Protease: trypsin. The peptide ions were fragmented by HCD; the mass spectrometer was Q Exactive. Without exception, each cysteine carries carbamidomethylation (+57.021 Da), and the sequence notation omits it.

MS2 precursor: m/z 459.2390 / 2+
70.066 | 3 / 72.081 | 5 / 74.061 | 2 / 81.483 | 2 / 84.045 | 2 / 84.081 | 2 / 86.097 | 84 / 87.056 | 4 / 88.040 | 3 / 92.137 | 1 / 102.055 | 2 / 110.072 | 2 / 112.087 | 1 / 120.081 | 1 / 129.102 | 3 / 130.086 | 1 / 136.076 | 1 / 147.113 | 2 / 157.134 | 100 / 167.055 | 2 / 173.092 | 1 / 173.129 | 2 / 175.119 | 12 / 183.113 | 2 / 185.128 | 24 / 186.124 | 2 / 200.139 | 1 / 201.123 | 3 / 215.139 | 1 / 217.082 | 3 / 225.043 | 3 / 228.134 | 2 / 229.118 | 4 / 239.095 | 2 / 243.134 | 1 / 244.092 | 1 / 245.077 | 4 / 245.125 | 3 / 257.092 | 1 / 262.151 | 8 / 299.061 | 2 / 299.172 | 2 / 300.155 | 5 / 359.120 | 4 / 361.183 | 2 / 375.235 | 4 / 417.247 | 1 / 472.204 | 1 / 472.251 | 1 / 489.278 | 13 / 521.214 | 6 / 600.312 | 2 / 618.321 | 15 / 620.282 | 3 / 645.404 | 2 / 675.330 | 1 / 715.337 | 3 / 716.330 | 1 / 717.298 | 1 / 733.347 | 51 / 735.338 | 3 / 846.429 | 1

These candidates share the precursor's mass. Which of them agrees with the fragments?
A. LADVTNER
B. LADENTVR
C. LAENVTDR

Answer: B, LADENTVR.

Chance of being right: 98%
Fragment assignments: {"a2": 157.13, "immonium L/I": 86.10, "y6": 733.35, "b2": 185.13, "y5": 618.32, "y4": 489.28, "y1": 175.12, "b3": 300.16, "immonium V": 72.08, "internal-DEN": 359.12, "immonium N": 87.06, "y3": 375.24, "internal-DE": 245.08, "internal-TV": 201.12, "y6-H2O": 715.34, "internal-DE-CO": 217.08, "immonium D": 88.04, "immonium E": 102.06, "y5-H2O": 600.31, "internal-TV-CO": 173.13, "internal-TV-H2O": 183.11, "immonium E-H2O": 84.05, "immonium T": 74.06, "immonium R-NH3": 112.09, "internal-EN": 244.09, "y4-NH3": 472.25}